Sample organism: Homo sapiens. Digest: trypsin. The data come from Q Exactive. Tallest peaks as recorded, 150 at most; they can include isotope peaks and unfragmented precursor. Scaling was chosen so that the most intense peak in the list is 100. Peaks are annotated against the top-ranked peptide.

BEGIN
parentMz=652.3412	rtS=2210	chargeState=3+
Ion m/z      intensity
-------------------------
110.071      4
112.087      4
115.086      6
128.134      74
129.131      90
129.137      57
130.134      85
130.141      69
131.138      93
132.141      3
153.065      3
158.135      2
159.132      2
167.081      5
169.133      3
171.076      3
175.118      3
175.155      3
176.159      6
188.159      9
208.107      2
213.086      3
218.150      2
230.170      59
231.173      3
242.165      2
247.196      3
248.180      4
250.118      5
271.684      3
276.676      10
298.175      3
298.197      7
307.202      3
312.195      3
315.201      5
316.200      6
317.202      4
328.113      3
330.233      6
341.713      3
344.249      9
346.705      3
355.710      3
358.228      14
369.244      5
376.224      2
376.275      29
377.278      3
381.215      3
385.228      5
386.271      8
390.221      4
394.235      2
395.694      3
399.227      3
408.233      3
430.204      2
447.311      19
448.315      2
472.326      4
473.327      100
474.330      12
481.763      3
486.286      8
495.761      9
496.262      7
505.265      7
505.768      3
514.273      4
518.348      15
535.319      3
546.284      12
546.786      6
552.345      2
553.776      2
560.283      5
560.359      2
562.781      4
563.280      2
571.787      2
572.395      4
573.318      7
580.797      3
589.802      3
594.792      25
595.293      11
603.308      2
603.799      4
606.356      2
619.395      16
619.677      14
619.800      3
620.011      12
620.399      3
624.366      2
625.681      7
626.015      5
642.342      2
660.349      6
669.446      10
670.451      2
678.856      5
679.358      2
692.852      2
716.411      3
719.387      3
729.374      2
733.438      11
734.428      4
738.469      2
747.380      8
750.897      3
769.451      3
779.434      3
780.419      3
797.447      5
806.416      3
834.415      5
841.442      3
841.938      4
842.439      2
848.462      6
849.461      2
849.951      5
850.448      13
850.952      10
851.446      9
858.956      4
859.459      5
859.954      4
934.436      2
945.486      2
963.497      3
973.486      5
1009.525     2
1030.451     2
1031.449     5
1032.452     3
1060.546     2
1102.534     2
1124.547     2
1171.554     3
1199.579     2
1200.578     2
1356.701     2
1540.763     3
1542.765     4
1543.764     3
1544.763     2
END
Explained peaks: 376.275 y1 +K(tmt); 473.327 y2 +P; 572.395 y3 +V; 669.446 y4 +P; 358.228 b1 +(tmt)-Q; 486.286 b2 +Q; 573.318 b3 +S; 660.349 b4 +S; 747.380 b5 +S; 834.415 b6 +S; 495.761 b7²⁺ +R; 560.283 b8²⁺ +E; 738.469 y5-H3PO4; 642.342 b4-H2O; 729.374 b5-H2O; 973.486 b7-NH3; 1102.534 b8-NH3; 594.792 b9-H3PO4²⁺; 692.852 b11-H3PO4²⁺; 330.233 a1; 719.387 a5; 806.416 a6; 619.677 parent-H3PO4³⁺; 112.087 imm R-NH3; 230.170 whole tag; 128.134 reporter; 129.131 reporter; 129.137 reporter; 130.134 reporter; 130.141 reporter; 131.138 reporter; 132.141 reporter iso1; 231.173 whole tag iso1; 377.278 y1 iso1; 474.330 y2 iso1; 496.262 b7²⁺ iso1; 595.293 b9-H3PO4²⁺ iso1; 620.011 parent-H3PO4³⁺ iso1; 670.451 y4 iso1
Rank 1: (tmt)-QQSSSSRES(ph)PVPK(tmt)
ID confidence: 0.99
Modifications: a TMT 6/10/11-plex tag on the N-terminus, phosphorylation on S9 and a TMT 6/10/11-plex tag on K13
Calculated monoisotopic mass: 1953.9927 Da
Intensity explained: 64%
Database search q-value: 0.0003
Neutral mass: 1954.002 Da
Order not shown by the fragments: none